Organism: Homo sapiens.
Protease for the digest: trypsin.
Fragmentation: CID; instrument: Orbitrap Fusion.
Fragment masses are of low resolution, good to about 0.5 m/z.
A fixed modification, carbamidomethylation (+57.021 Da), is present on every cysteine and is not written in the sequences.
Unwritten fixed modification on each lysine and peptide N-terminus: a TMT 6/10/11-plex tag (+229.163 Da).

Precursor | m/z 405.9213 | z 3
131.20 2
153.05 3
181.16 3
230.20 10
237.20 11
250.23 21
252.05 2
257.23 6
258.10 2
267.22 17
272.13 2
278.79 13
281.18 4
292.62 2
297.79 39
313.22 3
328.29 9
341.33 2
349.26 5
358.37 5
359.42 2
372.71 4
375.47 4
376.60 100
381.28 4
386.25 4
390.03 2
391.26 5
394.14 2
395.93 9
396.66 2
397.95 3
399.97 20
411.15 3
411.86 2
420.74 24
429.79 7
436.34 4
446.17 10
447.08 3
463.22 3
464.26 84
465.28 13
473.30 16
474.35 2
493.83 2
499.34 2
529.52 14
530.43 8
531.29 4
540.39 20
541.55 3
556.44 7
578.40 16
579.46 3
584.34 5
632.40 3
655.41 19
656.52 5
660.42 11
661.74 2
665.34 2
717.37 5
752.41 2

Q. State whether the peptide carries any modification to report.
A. Yes, it has dehydration on T5.

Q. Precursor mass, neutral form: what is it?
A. 1214.742 Da [(m/z − 1.00728) × 3].

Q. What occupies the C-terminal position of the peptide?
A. Lysine, symbol K.

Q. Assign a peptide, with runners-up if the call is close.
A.
1. FSPVT(-18.01)PK | 90%

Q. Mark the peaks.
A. 473.30 y2, 237.20 y2^2+, 556.44 y3, 278.79 y3^2+, 655.41 y4, 328.29 y4^2+, 376.60 y5^2+, 464.26 b2, 660.42 b4, 446.17 b2-H2O, 349.26 a1, 436.34 a2, 420.74 b6^2+ or y6^2+, 399.97 parent-H2O^3+, 447.08 b2-H2O 13C, 465.28 b2 13C, 474.35 y2 13C, 656.52 y4 13C

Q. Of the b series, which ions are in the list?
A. b2 and b4.

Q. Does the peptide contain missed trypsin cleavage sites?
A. None present.

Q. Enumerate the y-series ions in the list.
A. y2, y3, y4 and y5.

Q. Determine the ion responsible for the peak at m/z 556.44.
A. The peak at m/z 556.44 is y3: the last 3 residues (TPK), charge 1+.